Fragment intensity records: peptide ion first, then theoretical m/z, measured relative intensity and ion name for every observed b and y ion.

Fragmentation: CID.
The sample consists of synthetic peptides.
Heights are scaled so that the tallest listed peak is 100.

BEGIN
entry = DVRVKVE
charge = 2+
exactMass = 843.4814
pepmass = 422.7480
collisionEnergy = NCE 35
148.060[7.0%] [y1]
247.129[7.0%] [y2]
315.700[2.0%] [y5²⁺]
349.221[20.0%] [b6²⁺]
365.235[100.0%] [y6²⁺]
371.204[3.0%] [b3]
470.272[2.0%] [b4]
474.292[1.0%] [y4]
598.367[14.0%] [b5]
630.393[2.0%] [y5]
697.436[7.0%] [b6]
END

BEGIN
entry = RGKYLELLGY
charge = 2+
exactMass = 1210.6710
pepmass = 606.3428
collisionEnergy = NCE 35
182.081[8.5%] [y1]
214.130[2.4%] [b2]
239.103[13.4%] [y2]
309.690[1.2%] [b5²⁺]
342.225[7.3%] [b3]
352.187[19.5%] [y3]
374.211[6.1%] [b6²⁺]
430.753[43.9%] [b7²⁺]
465.271[8.5%] [y4]
487.295[100.0%] [b8²⁺]
505.288[8.5%] [b4]
515.806[39.0%] [b9²⁺]
594.313[3.7%] [y5]
618.372[17.1%] [b5]
747.415[31.7%] [b6]
860.499[53.7%] [b7]
870.461[1.2%] [y7]
973.583[20.7%] [b8]
998.556[2.4%] [y8]
1030.604[9.8%] [b9]
END

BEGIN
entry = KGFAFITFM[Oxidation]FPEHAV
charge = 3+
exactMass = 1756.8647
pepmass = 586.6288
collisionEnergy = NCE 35
189.123[4.7%] [y2]
228.116[7.0%] [y4²⁺]
276.642[20.9%] [y5²⁺]
326.182[4.7%] [y3]
350.177[34.9%] [y6²⁺]
383.218[4.7%] [b7²⁺]
404.229[4.7%] [b4]
423.694[32.6%] [y7²⁺]
455.225[23.3%] [y4]
456.753[7.0%] [b8²⁺]
497.229[34.9%] [y8²⁺]
530.270[86.0%] [b9²⁺]
547.752[37.2%] [y9²⁺]
551.298[20.9%] [b5]
552.278[100.0%] [y5]
604.294[46.5%] [y10²⁺]
652.331[4.7%] [b11²⁺]
664.382[16.3%] [b6]
677.829[4.7%] [y11²⁺]
699.346[81.4%] [y6]
716.852[7.0%] [b12²⁺]
765.429[23.3%] [b7]
785.382[9.3%] [b13²⁺]
786.881[4.7%] [y13²⁺]
815.392[4.7%] [y14²⁺]
820.900[51.2%] [b14²⁺]
846.381[27.9%] [y7]
912.498[20.9%] [b8]
993.450[4.7%] [y8]
1059.533[18.6%] [b9]
1094.498[2.3%] [y9]
1206.602[9.3%] [b10]
1207.582[4.7%] [y10]
END